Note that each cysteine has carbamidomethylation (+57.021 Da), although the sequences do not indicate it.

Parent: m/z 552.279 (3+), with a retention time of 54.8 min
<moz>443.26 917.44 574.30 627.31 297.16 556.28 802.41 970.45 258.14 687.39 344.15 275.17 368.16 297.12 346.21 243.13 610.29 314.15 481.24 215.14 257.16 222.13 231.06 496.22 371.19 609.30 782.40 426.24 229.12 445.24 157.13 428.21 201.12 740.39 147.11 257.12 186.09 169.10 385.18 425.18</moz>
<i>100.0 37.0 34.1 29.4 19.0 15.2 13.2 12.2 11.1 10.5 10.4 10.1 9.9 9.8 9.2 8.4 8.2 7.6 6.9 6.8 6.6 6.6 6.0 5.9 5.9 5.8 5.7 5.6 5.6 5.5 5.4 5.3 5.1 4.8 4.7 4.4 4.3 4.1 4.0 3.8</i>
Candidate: LEQGQAIDD[Dehydrated]LM[Oxidation]PAQK
Match confidence: 0.45
Other candidates: LEQGQAID[Dehydrated]DLM[Oxidation]PAQK 0.40
The fragments leave the site open.
Protein match: Creatine kinase B-type (Ckb, Q04447)
Residues: 367-381
Neutral mass: 1653.815 Da
Ion assignments (top candidate):
- 147.11: y1
- 275.17: y2
- 346.21: y3
- 443.26: y4
- 222.13: y4++
- 243.13: b2
- 371.19: b3
- 556.28: b5
- 627.31: b6
- 740.39: b7
- 257.16: y2-H2O
- 258.14: y2-NH3
- 426.24: y4-NH3
- 609.30: b6-H2O
- 610.29: b6-NH3
- 215.14: a2
- 169.10: int PA
- 186.09: int QG
- 201.12: int ID-CO
- 229.12: int ID
- 257.12: int GQA
- 297.16: int PAQ
- 314.15: int QGQ
- 385.18: int QGQA

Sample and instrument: The sample is from Mus musculus. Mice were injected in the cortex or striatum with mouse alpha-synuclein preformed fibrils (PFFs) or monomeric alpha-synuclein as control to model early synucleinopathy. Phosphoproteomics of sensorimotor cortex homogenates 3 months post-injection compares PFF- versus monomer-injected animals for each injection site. Experimental condition: strain: C57; material: sensorimotor cortex homogenate; treatment: alpha-synuclein preformed fibrils; time: 3 months post-injection; extract: phosphopeptide enrichment (PolyMAC). The peptides result from digestion with trypsin. Note that the data were acquired on Orbitrap Fusion Lumos with HCD fragmentation.